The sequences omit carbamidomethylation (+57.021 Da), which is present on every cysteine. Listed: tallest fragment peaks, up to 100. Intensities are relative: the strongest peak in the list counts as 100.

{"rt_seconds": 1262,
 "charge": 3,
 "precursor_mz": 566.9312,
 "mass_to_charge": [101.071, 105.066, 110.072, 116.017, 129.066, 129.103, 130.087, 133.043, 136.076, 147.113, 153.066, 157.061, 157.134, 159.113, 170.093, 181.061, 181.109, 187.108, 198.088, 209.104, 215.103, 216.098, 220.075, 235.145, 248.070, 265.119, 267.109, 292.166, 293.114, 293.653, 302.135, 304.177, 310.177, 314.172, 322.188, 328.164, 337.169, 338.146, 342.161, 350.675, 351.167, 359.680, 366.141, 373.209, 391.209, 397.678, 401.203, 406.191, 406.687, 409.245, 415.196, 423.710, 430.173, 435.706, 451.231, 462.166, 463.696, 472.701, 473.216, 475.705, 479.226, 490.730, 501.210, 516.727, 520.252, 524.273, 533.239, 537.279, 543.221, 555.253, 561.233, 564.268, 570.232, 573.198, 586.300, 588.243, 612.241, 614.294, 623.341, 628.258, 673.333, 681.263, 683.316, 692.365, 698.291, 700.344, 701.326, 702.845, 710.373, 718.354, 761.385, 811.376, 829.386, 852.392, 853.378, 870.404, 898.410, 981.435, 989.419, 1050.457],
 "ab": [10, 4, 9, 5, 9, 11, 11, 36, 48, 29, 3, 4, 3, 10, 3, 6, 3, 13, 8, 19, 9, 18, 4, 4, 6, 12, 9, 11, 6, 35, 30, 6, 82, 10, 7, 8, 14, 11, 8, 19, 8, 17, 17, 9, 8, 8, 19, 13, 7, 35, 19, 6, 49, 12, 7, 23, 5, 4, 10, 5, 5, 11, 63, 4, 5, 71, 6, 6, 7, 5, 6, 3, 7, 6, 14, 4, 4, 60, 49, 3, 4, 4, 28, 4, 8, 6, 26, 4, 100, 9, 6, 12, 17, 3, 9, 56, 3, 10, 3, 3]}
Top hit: YEHALSQCSVDVYK
Confidence: 99%
Mass error: -0.1 ppm
Matched intensity: 79%
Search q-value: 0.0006
From protein: Dynactin subunit 1 (DCTN1, Q14203)
Taxon: Homo sapiens
Stretches of unproven order: Y1-E2
Fragment assignments: 101.07 imm. Q | 110.07 imm. H | 129.10 y1-H2O | 130.09 y1-NH3 | 133.04 imm. C(cam) | 136.08 imm. Y | 147.11 y1 | 159.11 internal-SV-CO | 181.11 internal-HA-CO | 187.11 internal-SV | 198.09 internal-SQ-H2O | 209.10 internal-HA | 215.10 internal-VD | 216.10 internal-SQ | 220.08 internal-CS-CO | 248.07 internal-CS | 265.12 a2 | 267.11 internal-EH | 292.17 y2-H2O | 293.11 b2 | 302.14 internal-SVD | 310.18 y2 | 314.17 internal-VDV | 322.19 internal-HAL | 338.15 internal-EHA | 342.16 b6-H2O++ | 351.17 b6++ | 401.20 internal-SVDV | 406.19 b7-H2O++ | 406.69 b7-NH3++ | 409.25 y3 | 415.20 b7++ | 430.17 b3 | 435.71 y7++ | 451.23 internal-EHAL | 462.17 internal-CSVD | 473.22 a4 | 490.73 y8-H2O++ | 501.21 b4 | 524.27 y4 | 586.30 a5 | 614.29 b5 | 623.34 y5 | 673.33 a6 | 683.32 b6-H2O | 692.37 y6-H2O | 701.33 b6 | 710.37 y6 | 811.38 b7-H2O | 829.39 b7 | 852.39 y7-H2O | 853.38 y7-NH3 | 870.40 y7 | 981.44 y8-NH3 | 989.42 b8

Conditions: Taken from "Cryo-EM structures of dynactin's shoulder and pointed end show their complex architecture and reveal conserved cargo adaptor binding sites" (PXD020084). Source species: Homo sapiens. Experimental condition: run type: fraction series; material: purified dynactin complex from brain; treatment: BS3 crosslinking; dose: 1.5 mM BS3; time: 2 hours crosslinking at 4 °C; extract: strong cation exchange crosslink enrichment; fraction: SCX fractions 16-17. Cleaved with trypsin. Mass spectrometer: Orbitrap Fusion Lumos.